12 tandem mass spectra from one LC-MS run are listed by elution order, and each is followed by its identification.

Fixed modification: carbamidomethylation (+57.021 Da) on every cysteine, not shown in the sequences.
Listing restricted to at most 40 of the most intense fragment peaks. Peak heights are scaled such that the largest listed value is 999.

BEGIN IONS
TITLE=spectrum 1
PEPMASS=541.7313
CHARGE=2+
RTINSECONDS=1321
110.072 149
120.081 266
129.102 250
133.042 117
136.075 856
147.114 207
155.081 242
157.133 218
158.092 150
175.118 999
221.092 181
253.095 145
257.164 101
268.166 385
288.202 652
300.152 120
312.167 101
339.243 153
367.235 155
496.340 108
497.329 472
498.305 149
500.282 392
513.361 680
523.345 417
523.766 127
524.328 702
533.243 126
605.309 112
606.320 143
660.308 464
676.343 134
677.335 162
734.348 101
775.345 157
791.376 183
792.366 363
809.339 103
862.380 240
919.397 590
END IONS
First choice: YGSDCPDLR
Probability: 0.99
Alternative assignments: none close
Calculated mass: 1081.4499 Da
Assignments:
  133.042 imm. C(cam)
  136.075 imm. Y
  158.092 y1-NH3
  175.118 y1
  221.092 b2
  288.202 y2
  500.282 y4
  660.308 y5
  775.345 y6
  862.380 y7
  919.397 y8

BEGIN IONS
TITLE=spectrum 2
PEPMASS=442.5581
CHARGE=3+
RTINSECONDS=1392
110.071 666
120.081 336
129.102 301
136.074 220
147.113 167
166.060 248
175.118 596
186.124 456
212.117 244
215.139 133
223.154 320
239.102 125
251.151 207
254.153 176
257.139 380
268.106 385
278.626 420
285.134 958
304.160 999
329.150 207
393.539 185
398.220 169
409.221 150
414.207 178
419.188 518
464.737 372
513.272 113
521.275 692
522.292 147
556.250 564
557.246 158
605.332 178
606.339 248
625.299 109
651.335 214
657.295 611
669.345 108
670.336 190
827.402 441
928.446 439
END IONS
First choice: FHLTGLTHDER
Probability: 0.99
Alternative assignments: none close
Calculated mass: 1324.6524 Da
Assignments:
  110.071 imm. H
  120.081 imm. F
  175.118 y1
  215.139 internal LT
  223.154 internal HL-CO
  251.151 internal HL
  257.139 a2
  278.626 y4 2+
  285.134 b2
  304.160 y2
  329.150 y5 2+
  398.220 b3
  409.221 internal HLTG
  414.207 y7 2+
  419.188 y3
  521.275 y9 2+
  556.250 y4
  657.295 y5
  827.402 y7
  928.446 y8

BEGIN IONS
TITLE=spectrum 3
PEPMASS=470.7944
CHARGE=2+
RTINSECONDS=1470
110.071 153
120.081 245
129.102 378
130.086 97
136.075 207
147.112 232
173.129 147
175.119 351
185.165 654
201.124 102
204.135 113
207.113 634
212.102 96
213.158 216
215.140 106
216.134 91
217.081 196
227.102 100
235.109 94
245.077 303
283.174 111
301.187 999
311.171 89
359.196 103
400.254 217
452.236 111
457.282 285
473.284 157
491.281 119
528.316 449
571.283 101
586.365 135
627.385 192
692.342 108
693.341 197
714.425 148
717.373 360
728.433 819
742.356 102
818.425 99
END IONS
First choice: VITVAGPGVK
Probability: 0.99
Alternative assignments: none close
Calculated mass: 939.5753 Da
Assignments:
  129.102 y1-H2O
  130.086 y1-NH3
  147.112 y1
  185.165 a2
  212.102 internal GPG
  213.158 b2
  311.171 internal GPGV
  400.254 y4
  457.282 y5
  528.316 y6
  627.385 y7
  728.433 y8

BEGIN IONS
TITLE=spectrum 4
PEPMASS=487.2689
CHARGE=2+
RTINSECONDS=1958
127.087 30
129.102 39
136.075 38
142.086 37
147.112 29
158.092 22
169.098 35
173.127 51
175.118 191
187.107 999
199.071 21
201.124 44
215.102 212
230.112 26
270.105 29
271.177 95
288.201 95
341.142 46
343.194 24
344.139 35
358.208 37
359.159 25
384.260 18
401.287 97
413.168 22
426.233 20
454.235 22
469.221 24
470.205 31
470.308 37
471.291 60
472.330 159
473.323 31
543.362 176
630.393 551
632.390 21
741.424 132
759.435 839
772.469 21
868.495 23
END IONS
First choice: DVESAAIIR
Probability: 0.99
Alternative assignments: none close
Calculated mass: 972.5240 Da
Assignments:
  158.092 y1-NH3
  175.118 y1
  187.107 a2
  215.102 b2
  230.112 internal SAA
  271.177 y2-NH3
  288.201 y2
  384.260 y3-NH3
  401.287 y3
  413.168 b4-H2O
  472.330 y4
  543.362 y5
  630.393 y6
  741.424 y7-H2O
  759.435 y7

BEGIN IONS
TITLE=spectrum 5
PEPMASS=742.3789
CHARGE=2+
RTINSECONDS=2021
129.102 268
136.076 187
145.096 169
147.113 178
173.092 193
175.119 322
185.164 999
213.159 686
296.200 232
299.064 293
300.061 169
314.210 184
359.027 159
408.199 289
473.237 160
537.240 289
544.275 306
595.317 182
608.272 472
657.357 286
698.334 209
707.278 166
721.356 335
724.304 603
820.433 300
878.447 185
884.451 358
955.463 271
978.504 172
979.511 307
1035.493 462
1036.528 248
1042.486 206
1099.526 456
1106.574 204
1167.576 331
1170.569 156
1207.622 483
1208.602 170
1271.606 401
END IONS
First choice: IVTAGSAYLAENM(+15.99)K
Probability: 0.99
Alternative assignments: none close
Calculated mass: 1482.7388 Da
Assignments:
  129.102 y1-H2O
  136.076 imm. Y
  145.096 internal TA-CO
  147.113 y1
  173.092 internal TA
  185.164 a2
  213.159 b2
  296.200 b3-H2O
  314.210 b3
  408.199 y3
  473.237 y4-CH4SO
  537.240 y4
  544.275 y5-CH4SO
  608.272 y5
  657.357 y6-CH4SO
  721.356 y6
  955.463 y8
  1042.486 y9
  1099.526 y10
  1170.569 y11
  1271.606 y12

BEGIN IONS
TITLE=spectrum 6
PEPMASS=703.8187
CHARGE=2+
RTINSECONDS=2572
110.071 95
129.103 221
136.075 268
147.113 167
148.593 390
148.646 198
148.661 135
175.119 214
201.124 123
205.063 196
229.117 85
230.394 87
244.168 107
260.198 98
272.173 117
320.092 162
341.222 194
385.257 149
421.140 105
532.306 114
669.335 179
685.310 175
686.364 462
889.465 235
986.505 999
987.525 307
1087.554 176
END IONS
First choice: M(+15.99)GDTPGGQFDIPR
Probability: 0.99
Alternative assignments: none close
Calculated mass: 1405.6296 Da
Assignments:
  175.119 y1
  201.124 internal DI-CO
  205.063 b2
  229.117 internal DI
  272.173 y2
  320.092 b3
  385.257 y3
  421.140 b4
  889.465 y8
  986.505 y9
  1087.554 y10

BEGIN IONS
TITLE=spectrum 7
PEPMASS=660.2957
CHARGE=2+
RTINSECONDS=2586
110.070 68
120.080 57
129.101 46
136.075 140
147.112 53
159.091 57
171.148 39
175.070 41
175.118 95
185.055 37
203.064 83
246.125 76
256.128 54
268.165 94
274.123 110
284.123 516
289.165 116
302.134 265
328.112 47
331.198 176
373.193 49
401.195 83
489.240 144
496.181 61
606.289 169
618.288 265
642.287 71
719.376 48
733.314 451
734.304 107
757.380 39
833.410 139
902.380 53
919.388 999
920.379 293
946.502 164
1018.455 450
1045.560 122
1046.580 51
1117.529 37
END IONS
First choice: DSVVWDEAENR
Probability: 0.99
Alternative assignments: none close
Calculated mass: 1318.5790 Da
Assignments:
  159.091 imm. W
  175.070 a2
  175.118 y1
  185.055 b2-H2O
  203.064 b2
  284.123 b3-H2O
  289.165 y2
  302.134 b3
  401.195 b4
  489.240 y4
  618.288 y5
  733.314 y6
  902.380 b8
  919.388 y7
  1018.455 y8
  1117.529 y9

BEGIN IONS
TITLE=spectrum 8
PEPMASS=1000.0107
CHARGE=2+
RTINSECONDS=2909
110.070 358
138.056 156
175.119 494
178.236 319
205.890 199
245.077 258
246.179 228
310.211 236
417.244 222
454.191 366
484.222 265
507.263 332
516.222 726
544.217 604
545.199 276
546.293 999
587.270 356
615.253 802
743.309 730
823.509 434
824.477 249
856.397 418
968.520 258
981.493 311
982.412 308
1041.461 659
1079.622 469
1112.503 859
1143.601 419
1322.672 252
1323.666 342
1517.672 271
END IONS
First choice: DSFGHAQLGGAAPIVANM(+15.99)VK
Probability: 0.90
Alternative assignments: none close
Calculated mass: 1997.9993 Da
Assignments:
  110.070 imm. H
  246.179 y2
  310.211 internal PIV
  507.263 y4
  516.222 a5
  544.217 b5
  615.253 b6
  743.309 b7
  823.509 y8-CH4SO
  856.397 b8
  1041.461 b11
  1079.622 y12-CH4SO
  1112.503 b12
  1143.601 y12
  1322.672 b14
  1323.666 b14 iso1

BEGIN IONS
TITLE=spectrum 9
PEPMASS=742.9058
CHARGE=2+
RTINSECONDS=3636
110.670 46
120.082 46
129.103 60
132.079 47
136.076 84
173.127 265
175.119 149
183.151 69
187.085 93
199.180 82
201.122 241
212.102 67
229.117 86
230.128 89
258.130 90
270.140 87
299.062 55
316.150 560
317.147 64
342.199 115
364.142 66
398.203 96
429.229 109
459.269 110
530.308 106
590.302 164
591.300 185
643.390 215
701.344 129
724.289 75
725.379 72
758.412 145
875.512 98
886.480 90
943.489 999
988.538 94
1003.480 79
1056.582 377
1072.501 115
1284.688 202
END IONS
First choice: TVDLIGQDLAGQVR
Probability: 0.99
Alternative assignments: none close
Calculated mass: 1483.7995 Da
Assignments:
  173.127 a2
  175.119 y1
  201.122 b2
  229.117 internal DL
  316.150 b3
  429.229 b4
  459.269 y4
  530.308 y5
  643.390 y6
  758.412 y7
  886.480 y8
  943.489 y9
  1056.582 y10
  1284.688 y12

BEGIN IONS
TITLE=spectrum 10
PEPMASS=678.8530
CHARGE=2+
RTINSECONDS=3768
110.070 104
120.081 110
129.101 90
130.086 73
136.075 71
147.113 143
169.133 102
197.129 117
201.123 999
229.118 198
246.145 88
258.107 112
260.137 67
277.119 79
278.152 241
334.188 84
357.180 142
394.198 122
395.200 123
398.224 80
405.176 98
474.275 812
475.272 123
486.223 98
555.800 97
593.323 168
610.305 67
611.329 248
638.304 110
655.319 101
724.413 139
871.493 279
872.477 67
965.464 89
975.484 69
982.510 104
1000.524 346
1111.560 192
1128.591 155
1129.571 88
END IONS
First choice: DIQEFLHPVMK
Probability: 0.99
Alternative assignments: none close
Calculated mass: 1355.6908 Da
Assignments:
  110.070 imm. H
  120.081 imm. F
  129.101 y1-H2O
  130.086 y1-NH3
  147.113 y1
  169.133 internal PV-CO
  197.129 internal PV
  201.123 a2
  229.118 b2
  258.107 internal QE
  277.119 internal EF
  278.152 y2
  334.188 internal HPV
  357.180 b3
  405.176 internal QEF
  474.275 y4
  486.223 b4
  555.800 y9-H2O 2+
  611.329 y5
  724.413 y6
  871.493 y7
  982.510 y8-H2O
  1000.524 y8
  1111.560 y9-NH3
  1128.591 y9

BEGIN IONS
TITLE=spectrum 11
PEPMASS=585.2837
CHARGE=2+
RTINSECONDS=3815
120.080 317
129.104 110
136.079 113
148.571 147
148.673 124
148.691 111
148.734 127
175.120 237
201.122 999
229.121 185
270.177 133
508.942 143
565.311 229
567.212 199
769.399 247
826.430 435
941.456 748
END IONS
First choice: DIDGGFLNYR
Probability: 0.90
Alternative assignments: none close
Calculated mass: 1168.5513 Da
Assignments:
  120.080 imm. F
  136.079 imm. Y
  175.120 y1
  201.122 a2
  229.121 b2
  565.311 y4
  769.399 y6
  826.430 y7
  941.456 y8

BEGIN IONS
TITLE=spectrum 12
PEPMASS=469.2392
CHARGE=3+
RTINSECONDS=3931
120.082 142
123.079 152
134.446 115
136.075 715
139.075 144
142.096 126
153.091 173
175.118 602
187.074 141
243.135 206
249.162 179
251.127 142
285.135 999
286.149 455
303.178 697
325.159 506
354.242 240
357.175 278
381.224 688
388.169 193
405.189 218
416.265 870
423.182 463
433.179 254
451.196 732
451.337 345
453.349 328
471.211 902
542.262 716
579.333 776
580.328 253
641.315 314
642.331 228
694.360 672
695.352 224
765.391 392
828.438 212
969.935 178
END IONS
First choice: FHWAVADYLQR
Probability: 0.99
Alternative assignments: none close
Calculated mass: 1404.6939 Da
Assignments:
  120.082 imm. F
  136.075 imm. Y
  175.118 y1
  187.074 internal AD
  285.135 b2
  286.149 y2-NH3
  303.178 y2
  357.175 internal AVAD
  405.189 b7-H2O 2+
  416.265 y3
  471.211 b3
  542.262 b4
  579.333 y4
  641.315 b5
  694.360 y5
  765.391 y6

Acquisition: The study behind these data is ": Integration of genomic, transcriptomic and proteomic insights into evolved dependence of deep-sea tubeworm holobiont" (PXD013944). Metaproteomic profiling of the symbiont-bearing trophosome of a methane-seep tubeworm, integrated with symbiont genome and holobiont transcriptome data, to study host-symbiont interdependence. Trophosome tissue from three individuals served as replicates; there are no experimental treatment groups. The protease here was trypsin. The instrument used was LTQ Orbitrap.